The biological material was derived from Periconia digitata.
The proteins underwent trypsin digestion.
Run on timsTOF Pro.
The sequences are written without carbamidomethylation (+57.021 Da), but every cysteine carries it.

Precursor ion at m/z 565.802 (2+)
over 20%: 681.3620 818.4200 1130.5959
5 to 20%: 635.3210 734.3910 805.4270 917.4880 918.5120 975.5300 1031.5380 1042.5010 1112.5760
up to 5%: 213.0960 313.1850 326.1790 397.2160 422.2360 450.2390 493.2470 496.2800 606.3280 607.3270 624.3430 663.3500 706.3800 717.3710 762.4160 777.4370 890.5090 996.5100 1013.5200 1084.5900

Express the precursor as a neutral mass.
In daltons, 1129.589, from (m/z − 1.00728) × 2.

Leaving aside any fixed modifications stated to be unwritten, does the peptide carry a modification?
Nope.

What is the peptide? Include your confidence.
VNVHGGAVALGH
Certainty: 99%
Other contenders: none in contention

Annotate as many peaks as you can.
precursor: 1130.5959
y9: 818.4200
y8: 681.3620
b9: 805.4270
b11: 975.5300
y11: 1031.5380
b8: 734.3910
b10: 918.5120
y10: 917.4880
b7: 635.3210
y7: 624.3430
b4: 450.2390
a7: 607.3270
y5: 496.2800
a10: 890.5090
b8-NH3: 717.3710
y3: 326.1790
y4: 397.2160
y2: 213.0960
b3: 313.1850

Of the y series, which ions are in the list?
y2, y3, y4, y5, y7, y8, y9, y10 and y11.

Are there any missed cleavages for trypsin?
No.